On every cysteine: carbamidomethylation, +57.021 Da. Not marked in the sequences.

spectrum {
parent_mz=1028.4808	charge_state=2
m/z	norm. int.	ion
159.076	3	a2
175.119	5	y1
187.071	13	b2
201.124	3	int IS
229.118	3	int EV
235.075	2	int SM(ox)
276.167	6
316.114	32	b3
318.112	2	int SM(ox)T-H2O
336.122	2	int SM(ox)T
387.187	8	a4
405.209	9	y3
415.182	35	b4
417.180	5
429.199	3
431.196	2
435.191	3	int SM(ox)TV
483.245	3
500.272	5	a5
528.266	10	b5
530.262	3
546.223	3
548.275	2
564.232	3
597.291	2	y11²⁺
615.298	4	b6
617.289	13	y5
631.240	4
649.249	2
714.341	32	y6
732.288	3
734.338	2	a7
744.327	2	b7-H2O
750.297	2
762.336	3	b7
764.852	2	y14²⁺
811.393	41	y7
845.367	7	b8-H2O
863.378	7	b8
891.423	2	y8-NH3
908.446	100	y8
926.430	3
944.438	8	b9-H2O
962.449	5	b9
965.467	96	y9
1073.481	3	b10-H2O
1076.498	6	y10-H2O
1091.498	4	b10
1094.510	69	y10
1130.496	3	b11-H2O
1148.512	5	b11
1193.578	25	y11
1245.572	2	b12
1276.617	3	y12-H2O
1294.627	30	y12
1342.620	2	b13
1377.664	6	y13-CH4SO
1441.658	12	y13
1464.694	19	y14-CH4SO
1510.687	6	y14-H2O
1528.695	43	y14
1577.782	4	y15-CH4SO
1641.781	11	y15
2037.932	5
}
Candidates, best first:
1. GEEVISM(ox)TVEGPPPPDE(me)SR - more likely than not, 80%
2. GEEVISM(ox)TVEGPPPPDESR(me) - less likely, 5%
3. other - less likely, 15%
Measured neutral mass: 2054.947 Da

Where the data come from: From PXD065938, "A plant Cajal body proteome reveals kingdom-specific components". The sample originates from Nicotiana benthamiana. Digested with trypsin. Where isotope peaks gave a fragment's charge, it was converted to its singly charged m/z.